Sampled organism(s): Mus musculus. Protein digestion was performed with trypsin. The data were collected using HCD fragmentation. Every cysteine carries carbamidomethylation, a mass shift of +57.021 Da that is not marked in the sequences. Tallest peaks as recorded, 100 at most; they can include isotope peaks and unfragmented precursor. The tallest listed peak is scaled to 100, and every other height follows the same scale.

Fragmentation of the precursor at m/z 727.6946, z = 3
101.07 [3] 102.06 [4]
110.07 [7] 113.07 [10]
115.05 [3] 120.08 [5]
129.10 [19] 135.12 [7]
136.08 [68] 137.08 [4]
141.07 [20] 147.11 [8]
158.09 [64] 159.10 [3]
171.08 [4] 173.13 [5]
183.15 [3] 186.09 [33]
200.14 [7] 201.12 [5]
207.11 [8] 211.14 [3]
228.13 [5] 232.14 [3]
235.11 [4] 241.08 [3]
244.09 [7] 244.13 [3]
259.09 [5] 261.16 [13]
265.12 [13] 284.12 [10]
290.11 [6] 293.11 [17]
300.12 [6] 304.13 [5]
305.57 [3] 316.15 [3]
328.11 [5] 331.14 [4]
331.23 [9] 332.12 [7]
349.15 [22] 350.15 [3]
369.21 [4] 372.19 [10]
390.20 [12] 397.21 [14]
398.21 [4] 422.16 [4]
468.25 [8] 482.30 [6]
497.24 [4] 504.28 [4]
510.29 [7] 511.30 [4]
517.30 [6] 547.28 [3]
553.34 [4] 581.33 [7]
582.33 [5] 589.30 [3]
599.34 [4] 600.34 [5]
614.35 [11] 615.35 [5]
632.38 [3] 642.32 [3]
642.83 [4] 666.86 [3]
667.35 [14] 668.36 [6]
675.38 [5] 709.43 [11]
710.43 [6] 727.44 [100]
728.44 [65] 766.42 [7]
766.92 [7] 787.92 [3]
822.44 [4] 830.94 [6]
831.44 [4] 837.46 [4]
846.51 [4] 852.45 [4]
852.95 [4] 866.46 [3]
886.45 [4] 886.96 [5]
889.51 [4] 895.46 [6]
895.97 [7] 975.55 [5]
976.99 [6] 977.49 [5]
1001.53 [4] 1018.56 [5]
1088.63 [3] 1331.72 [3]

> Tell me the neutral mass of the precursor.
2180.062 Da, obtained as 3 × (m/z − 1.00728).

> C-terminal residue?
K, that is, lysine.

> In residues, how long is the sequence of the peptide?
Residue count: 18.

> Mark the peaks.
147.11 (y1 +K); 261.16 (y2 +N); 390.20 (y3 +E); 547.28 (y4 +R[Deamidated]); 675.38 (y5 +K); 889.51 (y7 +TL); 1018.56 (y8 +E); 787.92 (y13²⁺); 852.45 (y14²⁺ +E); 186.09 (b2 +NA); 349.15 (b3 +Y); 129.10 (y1-H2O); 244.13 (y2-NH3); 372.19 (y3-H2O); 1001.53 (y8-NH3); 331.14 (b3-H2O); 332.12 (b3-NH3); 158.09 (a2); 316.15 (int SLD); 422.16 (int YEE); 101.07 (imm. Q); 102.06 (imm. E); 136.08 (imm. Y); 137.08 (imm. Y isotope); 159.10 (a2 isotope); 350.15 (b3 isotope); 852.95 (y14²⁺ isotope)

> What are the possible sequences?
NAYEESLDQLETLKR[Deamidated]ENK (probable)